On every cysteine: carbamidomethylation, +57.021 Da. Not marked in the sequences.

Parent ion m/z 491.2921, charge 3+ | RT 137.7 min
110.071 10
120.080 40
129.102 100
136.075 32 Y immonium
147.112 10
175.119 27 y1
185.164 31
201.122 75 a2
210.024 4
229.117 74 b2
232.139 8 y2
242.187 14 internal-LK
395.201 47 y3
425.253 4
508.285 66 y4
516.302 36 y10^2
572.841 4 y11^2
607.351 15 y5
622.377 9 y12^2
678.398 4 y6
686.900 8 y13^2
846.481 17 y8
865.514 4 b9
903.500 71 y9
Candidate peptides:
1) VEVLKGPAAVLYGR (75%)
2) VEVIKGPAAVLYGR (25%)
The sequence fits with Ile and with Leu.

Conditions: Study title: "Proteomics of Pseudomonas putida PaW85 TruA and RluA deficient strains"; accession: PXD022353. Sample source (organism): Pseudomonas putida KT2440. Sample conditions: strain: PaW85 (KT2440 isogenic); material: whole cells; genotype: wild type; medium: M9 glucose + casamino acids; time: mid-log phase. Protease: trypsin. These spectra were measured on LTQ Orbitrap XL.